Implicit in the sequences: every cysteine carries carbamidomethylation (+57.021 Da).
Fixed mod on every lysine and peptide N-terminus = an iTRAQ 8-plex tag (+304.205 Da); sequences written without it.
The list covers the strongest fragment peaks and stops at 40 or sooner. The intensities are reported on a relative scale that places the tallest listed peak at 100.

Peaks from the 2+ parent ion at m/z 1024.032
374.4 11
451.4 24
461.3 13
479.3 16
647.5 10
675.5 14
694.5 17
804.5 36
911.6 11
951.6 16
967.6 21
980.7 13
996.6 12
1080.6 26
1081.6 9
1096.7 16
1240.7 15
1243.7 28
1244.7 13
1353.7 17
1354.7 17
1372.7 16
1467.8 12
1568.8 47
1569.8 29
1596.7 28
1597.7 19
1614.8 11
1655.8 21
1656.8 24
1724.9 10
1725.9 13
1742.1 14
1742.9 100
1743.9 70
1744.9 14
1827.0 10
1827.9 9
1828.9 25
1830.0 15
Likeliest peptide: SSPVEFECINEK, probability 99%
Mods: only the fixed ones | Matched intensity: 58% | Cleavages seen: 10 of 11 | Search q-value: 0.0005 | Measured neutral mass: 2046.049 Da
Annotated peaks: 1568.8 is y10; 804.5 is b5; 1569.8 is y10 isotope; 1596.7 is b11; 1243.7 is y7; 1080.6 is b7; 1656.8 is y11 isotope; 451.4 is y1 or a2; 1655.8 is y11; 967.6 is y5; 1597.7 is b11 isotope; 694.5 is y3; 1353.7 is b9; 951.6 is b6; 1096.7 is y6; 479.3 is b2; 1372.7 is y8; 1240.7 is b8; 675.5 is b4; 1244.7 is y7 isotope; 461.3 is b2-H2O; 1467.8 is b10; 647.5 is a4; 1081.6 is b7 isotope

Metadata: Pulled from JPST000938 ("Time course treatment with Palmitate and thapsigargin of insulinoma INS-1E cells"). Material from Rattus rattus was analysed. Recorded for this sample: material: INS-1E insulinoma cells; strain: INS-1E. The enzyme used for digestion was trypsin. Spectra were recorded on LTQ Orbitrap Velos using CID fragmentation. Fragment m/z values are accurate only to about 0.5.